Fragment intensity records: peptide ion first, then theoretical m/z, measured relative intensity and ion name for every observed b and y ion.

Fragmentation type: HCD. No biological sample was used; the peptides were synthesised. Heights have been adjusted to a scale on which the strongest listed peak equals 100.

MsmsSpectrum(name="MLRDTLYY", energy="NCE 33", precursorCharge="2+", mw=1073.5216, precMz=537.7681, peakList={
    182.081: (67, "y1"),
    245.132: (1, "b2"),
    309.157: (1, "b5²⁺"),
    345.145: (23, "y2"),
    401.233: (3, "b3"),
    516.260: (4, "b4"),
    617.308: (24, "b5"),
    730.392: (100, "b6"),
    830.404: (4, "y6"),
    893.455: (53, "b7"),
    943.488: (3, "y7")
})

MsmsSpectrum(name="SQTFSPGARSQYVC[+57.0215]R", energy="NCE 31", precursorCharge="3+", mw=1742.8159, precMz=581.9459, peakList={
    175.119: (2, "y1"),
    216.098: (22, "b2"),
    317.146: (5, "b3"),
    548.769: (3, "y9²⁺"),
    597.296: (41, "y10²⁺"),
    640.812: (38, "y11²⁺"),
    705.344: (1, "b13²⁺"),
    714.346: (45, "y12²⁺"),
    764.870: (100, "y13²⁺"),
    812.372: (2, "y6")
})

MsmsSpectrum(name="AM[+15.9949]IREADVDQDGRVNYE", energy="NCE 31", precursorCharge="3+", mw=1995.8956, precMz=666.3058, peakList={
    148.060: (66, "y1"),
    219.080: (13, "b2"),
    311.124: (42, "y2"),
    332.164: (3, "b3"),
    402.189: (32, "b7²⁺"),
    425.167: (3, "y3"),
    451.724: (5, "b8²⁺"),
    488.265: (5, "b4"),
    509.237: (16, "b9²⁺"),
    617.308: (5, "b5"),
    680.336: (5, "y5"),
    688.345: (18, "b6"),
    737.358: (61, "y6"),
    786.875: (29, "b14²⁺"),
    803.372: (100, "b7"),
    843.897: (87, "b15²⁺"),
    852.385: (55, "y7"),
    889.919: (5, "y15²⁺"),
    902.440: (29, "b8"),
    925.429: (13, "b16²⁺"),
    963.437: (16, "y16²⁺"),
    980.443: (18, "y8"),
    1017.467: (26, "b9"),
    1095.470: (16, "y9")
})

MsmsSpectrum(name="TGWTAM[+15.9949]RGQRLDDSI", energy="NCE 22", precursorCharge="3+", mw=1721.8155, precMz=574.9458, peakList={
    132.102: (12, "y1"),
    159.076: (16, "b2"),
    219.134: (4, "y2"),
    345.156: (19, "b3"),
    446.203: (4, "b4"),
    517.241: (3, "b5"),
    603.798: (6, "y10²⁺"),
    637.825: (2, "b11²⁺"),
    639.317: (21, "y11²⁺"),
    689.841: (100, "y12²⁺"),
    752.852: (12, "b13²⁺"),
    782.880: (51, "y13²⁺"),
    796.368: (54, "b14²⁺"),
    811.391: (28, "y14²⁺")
})

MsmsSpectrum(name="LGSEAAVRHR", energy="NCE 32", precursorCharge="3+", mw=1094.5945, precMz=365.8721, peakList={
    171.113: (4, "b2"),
    175.119: (19, "y1"),
    312.178: (5, "y2"),
    319.696: (1, "y5²⁺"),
    355.214: (13, "y6²⁺"),
    419.736: (5, "y7²⁺"),
    463.252: (24, "y8²⁺"),
    491.762: (100, "y9²⁺")
})

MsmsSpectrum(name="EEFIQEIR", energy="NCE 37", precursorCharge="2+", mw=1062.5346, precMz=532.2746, peakList={
    175.119: (26, "y1"),
    259.092: (27, "b2"),
    288.203: (43, "y2"),
    406.161: (3, "b3"),
    417.246: (28, "y3"),
    545.304: (100, "y4"),
    658.388: (49, "y5"),
    805.457: (48, "y6"),
    934.499: (3, "y7")
})

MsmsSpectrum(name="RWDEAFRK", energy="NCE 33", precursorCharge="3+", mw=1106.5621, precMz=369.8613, peakList={
    147.113: (21, "y1"),
    225.645: (5, "y3²⁺"),
    261.163: (10, "y4²⁺"),
    303.214: (13, "y2"),
    343.188: (12, "b2"),
    450.282: (51, "y3"),
    458.215: (100, "b3"),
    481.236: (1, "b7²⁺"),
    521.319: (33, "y4"),
    587.257: (30, "b4"),
    650.362: (6, "y5"),
    658.294: (3, "b5"),
    765.389: (2, "y6"),
    805.363: (1, "b6")
})

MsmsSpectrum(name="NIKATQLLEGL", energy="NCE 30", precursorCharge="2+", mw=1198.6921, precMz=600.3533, peakList={
    132.102: (40, "y1"),
    189.123: (60, "y2"),
    228.134: (15, "b2"),
    318.166: (21, "y3"),
    328.690: (23, "b6²⁺"),
    356.229: (8, "b3"),
    385.232: (30, "b7²⁺"),
    427.266: (9, "b4"),
    431.250: (8, "y4"),
    441.774: (12, "b8²⁺"),
    506.295: (4, "b9²⁺"),
    528.314: (7, "b5"),
    543.332: (6, "y10²⁺"),
    544.334: (5, "y5"),
    656.373: (59, "b6"),
    769.457: (100, "b7"),
    882.541: (31, "b8"),
    972.572: (18, "y9"),
    1011.583: (17, "b9"),
    1068.605: (12, "b10")
})

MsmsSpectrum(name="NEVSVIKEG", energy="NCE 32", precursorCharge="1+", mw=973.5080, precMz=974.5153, peakList={
    244.093: (91, "b2"),
    333.177: (64, "y3"),
    343.161: (100, "b3"),
    430.193: (73, "b4"),
    446.261: (42, "y4"),
    529.262: (26, "b5"),
    632.361: (15, "y6"),
    642.346: (14, "b6"),
    899.483: (42, "b8")
})

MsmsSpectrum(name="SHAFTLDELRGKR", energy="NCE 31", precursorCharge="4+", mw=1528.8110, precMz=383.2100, peakList={
    175.119: (14, "y1"),
    225.098: (22, "b2"),
    296.135: (24, "b3"),
    315.214: (21, "y5²⁺"),
    360.235: (4, "y3"),
    379.735: (31, "y6²⁺"),
    437.249: (100, "y7²⁺"),
    443.204: (12, "b4"),
    493.791: (29, "y8²⁺"),
    544.251: (9, "b5"),
    544.315: (1, "y9²⁺")
})

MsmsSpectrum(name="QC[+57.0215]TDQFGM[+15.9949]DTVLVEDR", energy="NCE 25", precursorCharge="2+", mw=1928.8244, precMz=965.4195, peakList={
    175.119: (19, "y1"),
    289.096: (21, "b2"),
    290.146: (24, "y2"),
    390.144: (5, "b3"),
    419.188: (100, "y3"),
    505.171: (17, "b4"),
    518.257: (56, "y4"),
    631.341: (71, "y5"),
    633.230: (10, "b5"),
    713.338: (3, "y12²⁺"),
    730.409: (18, "y6"),
    770.851: (3, "y13²⁺"),
    780.298: (10, "b6"),
    821.375: (4, "y14²⁺"),
    831.457: (16, "y7"),
    837.320: (2, "b7"),
    901.390: (5, "y15²⁺"),
    946.484: (25, "y8"),
    984.355: (3, "b8"),
    1093.519: (12, "y9"),
    1099.382: (4, "b9"),
    1150.541: (93, "y10"),
    1297.609: (50, "y11"),
    1299.498: (7, "b11"),
    1412.582: (8, "b12"),
    1425.668: (16, "y12"),
    1511.651: (6, "b13"),
    1540.695: (9, "y13"),
    1641.742: (20, "y14"),
    1755.720: (3, "b15")
})

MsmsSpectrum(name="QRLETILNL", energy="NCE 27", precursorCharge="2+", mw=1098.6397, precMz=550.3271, peakList={
    132.102: (7, "y1"),
    246.145: (44, "y2"),
    285.167: (2, "b2"),
    314.674: (2, "b5²⁺"),
    359.229: (12, "y3"),
    371.216: (9, "b6²⁺"),
    427.758: (13, "b7²⁺"),
    484.780: (9, "b8²⁺"),
    527.294: (6, "b4"),
    628.341: (18, "b5"),
    741.425: (84, "b6"),
    854.509: (100, "b7"),
    968.552: (21, "b8")
})

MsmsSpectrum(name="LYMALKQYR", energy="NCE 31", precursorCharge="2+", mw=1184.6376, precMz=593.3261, peakList={
    175.119: (8, "y1"),
    277.155: (55, "b2"),
    297.672: (1, "y4²⁺"),
    338.182: (8, "y2"),
    354.214: (5, "y5²⁺"),
    389.732: (12, "y6²⁺"),
    408.195: (13, "b3"),
    455.252: (55, "y7²⁺"),
    466.241: (20, "y3"),
    479.232: (10, "b4"),
    536.784: (41, "y8²⁺"),
    592.316: (3, "b5"),
    594.336: (46, "y4"),
    707.420: (42, "y5"),
    778.457: (71, "y6"),
    909.497: (100, "y7"),
    1072.561: (12, "y8")
})

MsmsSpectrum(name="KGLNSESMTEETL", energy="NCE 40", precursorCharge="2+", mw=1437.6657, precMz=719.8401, peakList={
    132.102: (66, "y1"),
    186.124: (6, "b2"),
    233.150: (100, "y2"),
    299.208: (9, "b3"),
    315.166: (8, "b6²⁺"),
    413.251: (9, "b4"),
    474.726: (7, "b9²⁺"),
    500.283: (12, "b5"),
    629.325: (26, "b6"),
    716.357: (40, "b7"),
    847.398: (40, "b8"),
    948.445: (23, "b9"),
    1077.488: (22, "b10")
})